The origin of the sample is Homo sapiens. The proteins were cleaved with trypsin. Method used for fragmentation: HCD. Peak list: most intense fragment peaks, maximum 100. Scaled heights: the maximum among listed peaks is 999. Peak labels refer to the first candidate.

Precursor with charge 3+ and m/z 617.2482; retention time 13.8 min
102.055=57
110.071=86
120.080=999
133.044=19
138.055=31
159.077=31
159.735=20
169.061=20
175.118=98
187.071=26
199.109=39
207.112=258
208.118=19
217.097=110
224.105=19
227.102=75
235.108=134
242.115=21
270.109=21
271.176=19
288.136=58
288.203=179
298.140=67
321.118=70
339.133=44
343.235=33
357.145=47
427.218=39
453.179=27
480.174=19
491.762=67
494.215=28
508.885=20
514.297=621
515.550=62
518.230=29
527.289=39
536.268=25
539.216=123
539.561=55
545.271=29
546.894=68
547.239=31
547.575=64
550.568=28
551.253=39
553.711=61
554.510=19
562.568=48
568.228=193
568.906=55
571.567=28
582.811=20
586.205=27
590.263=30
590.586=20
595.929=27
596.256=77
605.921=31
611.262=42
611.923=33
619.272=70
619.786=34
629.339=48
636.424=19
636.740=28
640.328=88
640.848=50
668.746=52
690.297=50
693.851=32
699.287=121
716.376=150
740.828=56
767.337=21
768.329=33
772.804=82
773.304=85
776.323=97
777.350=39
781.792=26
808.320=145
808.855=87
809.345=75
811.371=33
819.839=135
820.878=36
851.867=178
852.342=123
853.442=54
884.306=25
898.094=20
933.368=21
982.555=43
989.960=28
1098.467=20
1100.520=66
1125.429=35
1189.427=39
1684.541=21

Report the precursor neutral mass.
Neutral mass: 1848.723 Da; formula: (m/z − 1.00728) × 3.

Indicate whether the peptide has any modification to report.
Yes, it is modified: oxidation on M4, carbamidomethylation on C5 and carbamidomethylation on C8.

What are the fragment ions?
175.12 [y1] | 288.20 [y2] | 514.30 [y4] | 619.27 [y10++] | 699.29 [y11++] | 772.80 [y12++] | 808.32 [y13++] | 539.22 [y13+++] | 568.23 [y14+++] | 235.11 [b2] | 453.18 [b4] | 271.18 [y2-NH3] | 776.32 [y13-CH4SO++] | 217.10 [b2-H2O] | 288.14 [b3-H2O] | 773.30 [b7-CH4SO] | 207.11 [a2] | 159.08 [internal SA] | 199.11 [internal PE-CO] | 227.10 [internal PE] | 102.06 [imm(E)] | 110.07 [imm(H)] | 120.08 [imm(F)] | 133.04 [imm(C(cam))] | 208.12 [a2 iso1]

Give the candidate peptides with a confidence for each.
FSAM(+15.99)C(+57.02)HSC(+57.02)HSDPEIR - confident, 99%